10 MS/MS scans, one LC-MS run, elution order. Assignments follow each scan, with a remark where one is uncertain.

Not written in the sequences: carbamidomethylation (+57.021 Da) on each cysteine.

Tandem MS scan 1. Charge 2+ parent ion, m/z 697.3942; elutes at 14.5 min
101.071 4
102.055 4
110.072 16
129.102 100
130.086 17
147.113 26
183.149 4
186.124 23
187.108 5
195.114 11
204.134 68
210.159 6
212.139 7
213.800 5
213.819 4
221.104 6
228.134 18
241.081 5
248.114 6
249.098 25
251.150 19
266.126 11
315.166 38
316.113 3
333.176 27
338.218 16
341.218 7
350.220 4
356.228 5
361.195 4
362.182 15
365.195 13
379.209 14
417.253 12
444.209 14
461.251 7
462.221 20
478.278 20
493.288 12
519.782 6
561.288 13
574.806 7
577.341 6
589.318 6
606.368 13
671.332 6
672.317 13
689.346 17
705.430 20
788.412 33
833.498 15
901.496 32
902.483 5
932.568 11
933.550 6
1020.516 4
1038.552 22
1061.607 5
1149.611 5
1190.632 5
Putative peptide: KVQHLVQVEEGK (very strong)
Elemental formula: C61H104N18O19; Monoisotopic mass: 1392.7725 Da
Peak annotations: y1 = 147.113, y2 = 204.134, y3 = 333.176, y4 = 462.221, y5 = 561.288, y6 = 689.346, y7 = 788.412, y8 = 901.496, y9 = 1038.552, y9++ = 519.782, b3 = 356.228, b4 = 493.288, b5 = 606.368, b7 = 833.498, b7++ = 417.253, b8 = 932.568, b9 = 1061.607, y1-H2O = 129.102, y1-NH3 = 130.086, y2-H2O = 186.124, y2-NH3 = 187.108, y3-H2O = 315.166, y4-H2O = 444.209, y6-H2O = 671.332, y6-NH3 = 672.317, y10-H2O++ = 574.806, b2-H2O = 210.159, b3-H2O = 338.218, VQ internal = 228.134, HL internal = 251.150, QH internal = 266.126, EEG internal = 316.113, LVQ internal = 341.218, HLV internal = 350.220, VQH internal = 365.195, QHL internal = 379.209, VQHL internal = 478.278, imm. Q = 101.071, imm. E = 102.055, imm. H = 110.072

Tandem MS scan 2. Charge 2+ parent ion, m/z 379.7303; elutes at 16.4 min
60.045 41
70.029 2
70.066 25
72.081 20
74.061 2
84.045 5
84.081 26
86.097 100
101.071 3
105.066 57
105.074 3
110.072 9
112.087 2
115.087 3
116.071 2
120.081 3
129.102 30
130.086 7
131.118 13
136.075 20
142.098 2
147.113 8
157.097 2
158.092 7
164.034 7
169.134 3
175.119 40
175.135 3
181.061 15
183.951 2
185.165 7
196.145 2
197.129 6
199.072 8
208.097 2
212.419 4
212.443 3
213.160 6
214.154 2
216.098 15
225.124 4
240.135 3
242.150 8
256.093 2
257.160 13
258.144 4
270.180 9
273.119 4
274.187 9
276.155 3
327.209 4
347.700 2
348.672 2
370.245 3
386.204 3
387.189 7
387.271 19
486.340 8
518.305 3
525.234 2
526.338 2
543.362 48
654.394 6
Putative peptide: SQGVIVR (very strong)
Elemental formula: C32H59N11O10; Monoisotopic mass: 757.4446 Da
Peak annotations: y1 = 175.119, y2 = 274.187, y3 = 387.271, y4 = 486.340, y5 = 543.362, b2 = 216.098, b3 = 273.119, y1-NH3 = 158.092, y2-NH3 = 257.160, y3-NH3 = 370.245, y5-NH3 = 526.338, y6-NH3 = 654.394, b2-NH3 = 199.072, b3-NH3 = 256.093, a1 = 60.045, GV-CO internal = 129.102, GV internal = 157.097, VI-CO internal = 185.165, VI internal = 213.160, GVI internal = 270.180, imm. V = 72.081, imm. Q-NH3 = 84.045, imm. L/I = 86.097, imm. Q = 101.071, imm. R-NH3 = 112.087

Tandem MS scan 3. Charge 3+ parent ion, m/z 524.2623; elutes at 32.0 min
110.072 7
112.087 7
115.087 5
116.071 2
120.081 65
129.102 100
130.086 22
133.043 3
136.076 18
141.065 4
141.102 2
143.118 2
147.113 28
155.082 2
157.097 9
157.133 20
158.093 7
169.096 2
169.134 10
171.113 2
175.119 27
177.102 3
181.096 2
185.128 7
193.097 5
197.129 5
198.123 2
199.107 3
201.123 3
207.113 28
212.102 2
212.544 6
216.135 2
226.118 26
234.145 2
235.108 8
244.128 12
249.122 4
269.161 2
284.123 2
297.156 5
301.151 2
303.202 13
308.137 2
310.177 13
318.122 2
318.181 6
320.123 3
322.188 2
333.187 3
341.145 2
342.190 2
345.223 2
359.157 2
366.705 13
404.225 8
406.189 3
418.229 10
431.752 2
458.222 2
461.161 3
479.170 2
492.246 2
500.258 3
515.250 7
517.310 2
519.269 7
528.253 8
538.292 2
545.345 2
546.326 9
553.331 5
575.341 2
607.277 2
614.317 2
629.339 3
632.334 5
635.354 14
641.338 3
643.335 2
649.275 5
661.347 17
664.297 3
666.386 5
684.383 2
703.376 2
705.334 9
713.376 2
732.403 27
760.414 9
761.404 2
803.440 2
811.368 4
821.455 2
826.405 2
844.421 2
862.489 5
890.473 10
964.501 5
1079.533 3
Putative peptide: KSFEDGFVDKDGVK (very strong)
Elemental formula: C70H107N17O24; Monoisotopic mass: 1569.7675 Da
Peak annotations: y1 = 147.113, y3 = 303.202, y4 = 418.229, y5 = 546.326, y6 = 661.347, y7 = 760.414, y9 = 964.501, y10 = 1079.533, b2 = 216.135, b4 = 492.246, b5 = 607.277, b6 = 664.297, b7 = 811.368, b7++ = 406.189, y1-H2O = 129.102, y1-NH3 = 130.086, y6-H2O = 643.335, y8-NH3 = 890.473, b2-H2O = 198.123, b2-NH3 = 199.107, KDG internal = 301.151, DGF internal = 320.123, DKD internal = 359.157, VDKD internal = 458.222, imm. F = 120.081

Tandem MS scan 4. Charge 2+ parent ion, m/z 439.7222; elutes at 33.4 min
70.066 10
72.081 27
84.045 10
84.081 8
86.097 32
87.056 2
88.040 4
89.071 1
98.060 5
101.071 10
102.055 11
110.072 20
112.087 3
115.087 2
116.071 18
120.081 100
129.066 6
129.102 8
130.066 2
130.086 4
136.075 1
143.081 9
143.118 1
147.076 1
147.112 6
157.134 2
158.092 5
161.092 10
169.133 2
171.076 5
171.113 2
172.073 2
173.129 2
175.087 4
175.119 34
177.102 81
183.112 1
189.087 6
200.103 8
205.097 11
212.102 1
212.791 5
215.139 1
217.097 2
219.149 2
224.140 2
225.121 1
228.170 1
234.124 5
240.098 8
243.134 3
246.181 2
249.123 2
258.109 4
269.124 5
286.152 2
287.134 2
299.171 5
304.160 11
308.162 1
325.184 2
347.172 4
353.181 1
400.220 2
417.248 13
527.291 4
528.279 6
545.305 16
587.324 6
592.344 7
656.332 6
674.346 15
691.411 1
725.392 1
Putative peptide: GFEQLER (very strong)
Elemental formula: C38H59N11O13; Monoisotopic mass: 877.4294 Da
Peak annotations: y1 = 175.119, y2 = 304.160, y3 = 417.248, y4 = 545.305, y5 = 674.346, b2 = 205.097, y1-NH3 = 158.092, y2-H2O = 286.152, y2-NH3 = 287.134, y3-NH3 = 400.220, y4-H2O = 527.291, y4-NH3 = 528.279, y5-H2O = 656.332, a2 = 177.102, LE-CO internal = 215.139, LE-H2O internal = 225.121, EQ-H2O internal = 240.098, LE internal = 243.134, EQ internal = 258.109, imm. E-H2O = 84.045, imm. L/I = 86.097, imm. Q = 101.071, imm. E = 102.055, imm. R-NH3 = 112.087, imm. F = 120.081

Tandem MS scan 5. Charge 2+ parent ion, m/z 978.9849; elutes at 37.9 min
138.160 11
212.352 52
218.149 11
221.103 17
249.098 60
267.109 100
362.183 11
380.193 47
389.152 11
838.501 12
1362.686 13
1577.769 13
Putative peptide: EHLNTGASSDISQATNIAK (weak)
Peak annotations: y2 = 218.149, y14 = 1362.686, y16 = 1577.769, b2 = 267.109, b3 = 380.193, b2-H2O = 249.098, b3-H2O = 362.183

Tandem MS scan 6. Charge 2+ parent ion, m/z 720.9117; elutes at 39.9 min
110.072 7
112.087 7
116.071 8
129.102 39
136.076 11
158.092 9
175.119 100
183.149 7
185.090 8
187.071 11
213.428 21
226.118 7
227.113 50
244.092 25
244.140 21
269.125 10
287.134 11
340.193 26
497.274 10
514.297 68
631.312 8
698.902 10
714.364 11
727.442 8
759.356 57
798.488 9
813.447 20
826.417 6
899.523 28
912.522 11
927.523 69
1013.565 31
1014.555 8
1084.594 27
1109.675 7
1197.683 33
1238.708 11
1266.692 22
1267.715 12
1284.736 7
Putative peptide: SRIATVVAEPLER (very strong)
Elemental formula: C62H109N19O20; Monoisotopic mass: 1439.8096 Da
Peak annotations: y1 = 175.119, y4 = 514.297, y6 = 714.364, y7 = 813.447, y8 = 912.522, y9 = 1013.565, y10 = 1084.594, y11 = 1197.683, b2 = 244.140, b7 = 727.442, b8 = 798.488, b9 = 927.523, b12 = 1266.692, y1-NH3 = 158.092, y2-NH3 = 287.134, y4-NH3 = 497.274, b2-NH3 = 227.113, b3-NH3 = 340.193, a9 = 899.523, a12 = 1238.708, imm. R-NH3 = 112.087

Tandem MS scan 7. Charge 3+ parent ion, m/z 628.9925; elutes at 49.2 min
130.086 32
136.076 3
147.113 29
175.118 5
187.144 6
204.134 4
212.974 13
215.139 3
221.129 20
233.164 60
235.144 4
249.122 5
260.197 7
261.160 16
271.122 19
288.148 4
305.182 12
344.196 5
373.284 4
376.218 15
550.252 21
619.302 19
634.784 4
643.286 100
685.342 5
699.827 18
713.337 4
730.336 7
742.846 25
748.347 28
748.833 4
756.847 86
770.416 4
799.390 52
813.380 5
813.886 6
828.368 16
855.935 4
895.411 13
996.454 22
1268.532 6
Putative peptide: MRVYYDRDADINLIK (very strong)
Elemental formula: C83H133N23O25S; Monoisotopic mass: 1883.9564 Da
Peak annotations: y1 = 147.113, y2 = 260.197, y3 = 373.284, y3++ = 187.144, b2 = 288.148, b5 = 713.337, b6 = 828.368, b8++ = 550.252, b10++ = 643.286, b11++ = 699.827, b12++ = 756.847, y1-NH3 = 130.086, b2-NH3 = 271.122, b10-NH3 = 1268.532, imm. Y = 136.076

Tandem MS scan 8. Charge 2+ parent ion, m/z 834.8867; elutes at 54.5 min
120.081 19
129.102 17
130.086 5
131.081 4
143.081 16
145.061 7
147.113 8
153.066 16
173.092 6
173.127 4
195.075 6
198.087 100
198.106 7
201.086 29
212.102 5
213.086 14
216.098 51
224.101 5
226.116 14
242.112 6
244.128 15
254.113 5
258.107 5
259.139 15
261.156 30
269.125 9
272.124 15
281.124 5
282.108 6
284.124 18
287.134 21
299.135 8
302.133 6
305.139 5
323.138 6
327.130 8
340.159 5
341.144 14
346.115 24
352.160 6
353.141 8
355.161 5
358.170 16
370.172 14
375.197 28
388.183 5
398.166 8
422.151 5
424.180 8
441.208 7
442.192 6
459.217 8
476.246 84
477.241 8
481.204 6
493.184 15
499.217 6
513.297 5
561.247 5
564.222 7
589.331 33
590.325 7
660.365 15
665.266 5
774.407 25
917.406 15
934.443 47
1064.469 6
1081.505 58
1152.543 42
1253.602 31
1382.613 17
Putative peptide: GSAAETAFCNALTNNK (very strong)
Elemental formula: C68H109N21O26S; Monoisotopic mass: 1667.7573 Da
Peak annotations: y1 = 147.113, y2 = 261.156, y3 = 375.197, y4 = 476.246, y5 = 589.331, y6 = 660.365, y7 = 774.407, y8 = 934.443, y9 = 1081.505, y10 = 1152.543, y11 = 1253.602, b2 = 145.061, b3 = 216.098, b4 = 287.134, y1-H2O = 129.102, y1-NH3 = 130.086, y2-NH3 = 244.128, y3-NH3 = 358.170, y4-NH3 = 459.217, y8-NH3 = 917.406, y9-NH3 = 1064.469, b3-H2O = 198.087, b4-H2O = 269.125, b5-H2O = 398.166, b6-H2O = 499.217, a4 = 259.139, AA internal = 143.081, TA internal = 173.092, AE internal = 201.086, AAE-H2O internal = 254.113, AAE internal = 272.124, AET-H2O internal = 284.124, AET internal = 302.133, CNA internal = 346.115, FCN internal = 422.151, AFCN internal = 493.184, imm. F = 120.081

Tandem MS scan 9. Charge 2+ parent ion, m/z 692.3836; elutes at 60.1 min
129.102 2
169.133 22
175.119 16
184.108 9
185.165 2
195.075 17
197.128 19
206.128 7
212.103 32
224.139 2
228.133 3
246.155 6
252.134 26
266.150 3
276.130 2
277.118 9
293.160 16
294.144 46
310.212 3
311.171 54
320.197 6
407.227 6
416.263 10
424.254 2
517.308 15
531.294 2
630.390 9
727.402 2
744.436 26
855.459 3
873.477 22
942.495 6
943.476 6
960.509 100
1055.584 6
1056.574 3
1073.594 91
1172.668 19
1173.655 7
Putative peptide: NPVLSENLTGLAR (very strong)
Elemental formula: C59H102N18O20; Monoisotopic mass: 1382.7518 Da
Peak annotations: y1 = 175.119, y2 = 246.155, y4 = 416.263, y5 = 517.308, y6 = 630.390, y7 = 744.436, y8 = 873.477, y9 = 960.509, y10 = 1073.594, y11 = 1172.668, b2 = 212.103, b3 = 311.171, b4 = 424.254, y7-NH3 = 727.402, y8-H2O = 855.459, y9-H2O = 942.495, y9-NH3 = 943.476, y10-H2O = 1055.584, y10-NH3 = 1056.574, b2-NH3 = 195.075, b3-H2O = 293.160, b3-NH3 = 294.144, b4-NH3 = 407.227, a2 = 184.108, PV-CO internal = 169.133, PV internal = 197.128, NL internal = 228.133, PVL internal = 310.212

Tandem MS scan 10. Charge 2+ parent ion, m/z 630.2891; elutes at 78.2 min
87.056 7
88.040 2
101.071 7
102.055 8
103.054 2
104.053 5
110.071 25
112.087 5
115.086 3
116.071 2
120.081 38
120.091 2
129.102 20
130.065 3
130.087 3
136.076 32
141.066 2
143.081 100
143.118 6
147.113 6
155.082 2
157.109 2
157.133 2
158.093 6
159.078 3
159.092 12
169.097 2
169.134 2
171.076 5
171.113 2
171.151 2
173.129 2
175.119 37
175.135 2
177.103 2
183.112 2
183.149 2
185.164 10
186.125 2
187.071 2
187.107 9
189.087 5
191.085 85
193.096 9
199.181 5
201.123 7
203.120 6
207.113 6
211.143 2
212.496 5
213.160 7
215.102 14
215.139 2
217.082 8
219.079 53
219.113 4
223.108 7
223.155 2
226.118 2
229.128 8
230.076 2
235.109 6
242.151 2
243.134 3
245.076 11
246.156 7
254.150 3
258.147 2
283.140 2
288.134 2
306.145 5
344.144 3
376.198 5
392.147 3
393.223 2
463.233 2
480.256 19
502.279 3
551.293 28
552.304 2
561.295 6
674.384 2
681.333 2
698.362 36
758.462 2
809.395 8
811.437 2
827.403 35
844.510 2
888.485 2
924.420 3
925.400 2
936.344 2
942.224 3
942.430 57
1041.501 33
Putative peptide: SMVDEFASFAR (very strong)
Elemental formula: C55H82N14O18S; Monoisotopic mass: 1258.5652 Da
Peak annotations: y1 = 175.119, y2 = 246.156, y3 = 393.223, y4 = 480.256, y5 = 551.293, y6 = 698.362, y7 = 827.403, y8 = 942.430, y9 = 1041.501, b2 = 219.079, y1-H2O = 157.109, y1-NH3 = 158.093, y2-NH3 = 229.128, y3-NH3 = 376.198, y4-NH3 = 463.233, y6-NH3 = 681.333, y7-H2O = 809.395, y8-H2O = 924.420, y8-NH3 = 925.400, a2 = 191.085, AS-H2O internal = 141.066, AS internal = 159.078, VD-CO internal = 187.107, SF-CO internal = 207.113, VD internal = 215.102, DE-CO internal = 217.082, FA internal = 219.113, SF internal = 235.109, DE internal = 245.076, FAS-H2O internal = 288.134, FAS internal = 306.145, VDE internal = 344.144, DEF internal = 392.147, imm. D = 88.040, imm. E = 102.055, imm. M = 104.053, imm. R-NH3 = 112.087, imm. F = 120.081

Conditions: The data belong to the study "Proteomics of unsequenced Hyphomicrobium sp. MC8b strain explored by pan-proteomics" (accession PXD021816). Organism: Hyphomicrobium sp. MC8b. Cell pellets lysed in LDS buffer with bead beating; short SDS-PAGE, single gel band in-gel trypsin digestion; nanoLC C18 90-min gradient on Q Exactive HF, Top20 data-dependent HCD, label-free quantification. Conditions of this sample: strain: MC8b; material: cells; medium: mineral minimal medium; time: exponential phase; genome: PRJEB40967. Digestion protease: trypsin. Note that the instrument was Q Exactive HF.